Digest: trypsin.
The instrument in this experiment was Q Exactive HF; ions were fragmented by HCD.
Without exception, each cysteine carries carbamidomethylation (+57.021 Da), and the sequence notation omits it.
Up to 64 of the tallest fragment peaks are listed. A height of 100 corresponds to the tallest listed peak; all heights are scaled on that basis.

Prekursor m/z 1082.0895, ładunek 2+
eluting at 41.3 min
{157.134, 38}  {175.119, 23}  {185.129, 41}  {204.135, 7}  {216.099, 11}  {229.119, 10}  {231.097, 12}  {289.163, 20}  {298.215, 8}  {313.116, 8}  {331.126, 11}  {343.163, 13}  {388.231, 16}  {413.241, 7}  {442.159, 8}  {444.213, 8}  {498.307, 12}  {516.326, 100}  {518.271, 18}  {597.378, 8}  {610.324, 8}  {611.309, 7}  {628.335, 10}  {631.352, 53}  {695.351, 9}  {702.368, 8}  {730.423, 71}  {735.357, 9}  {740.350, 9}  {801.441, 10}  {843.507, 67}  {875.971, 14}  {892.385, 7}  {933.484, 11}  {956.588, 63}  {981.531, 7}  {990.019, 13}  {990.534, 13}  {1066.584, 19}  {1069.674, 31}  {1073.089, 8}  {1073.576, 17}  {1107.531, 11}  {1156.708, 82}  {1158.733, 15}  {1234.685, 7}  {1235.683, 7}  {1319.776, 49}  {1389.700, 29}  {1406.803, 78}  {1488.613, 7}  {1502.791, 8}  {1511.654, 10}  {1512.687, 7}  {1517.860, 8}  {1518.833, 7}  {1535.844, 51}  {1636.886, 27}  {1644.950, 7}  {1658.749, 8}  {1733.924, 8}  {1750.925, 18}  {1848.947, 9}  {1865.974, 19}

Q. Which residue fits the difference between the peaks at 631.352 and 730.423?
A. The two peaks differ by 99.071; this matches valine (V), residue mass 99.068.

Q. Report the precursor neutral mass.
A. It comes to 2162.164 Da, via (m/z − 1.00728) × 2.

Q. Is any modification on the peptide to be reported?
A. No, nothing to report.

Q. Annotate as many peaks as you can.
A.
157.13  a2
175.12  y1
185.13  b2
216.10  int. NT
229.12  int. ID
231.10  int. TE
289.16  y2
298.22  b3
313.12  int. DNT-H2O
331.13  int. DNT
343.16  int. IDN
388.23  y3
413.24  b4
444.21  int. IDNT
516.33  y4
610.32  b6-H2O
611.31  b6-NH3
628.34  b6
631.35  y5
730.42  y6
740.35  b7-NH3
843.51  y7
875.97  y15(2+)
933.48  y16(2+)
956.59  y8
990.02  y17(2+)
1069.67  y9
1073.09  p-H2O(2+)
1073.58  p-NH3(2+)
1156.71  y10
1319.78  y11
1406.80  y12
1535.84  y13
1636.89  y14
1733.92  y15-NH3
1750.93  y15
1848.95  y16-NH3
1865.97  y16

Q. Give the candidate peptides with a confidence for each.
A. AIIDNTESYSLLIVDKVNR [99%]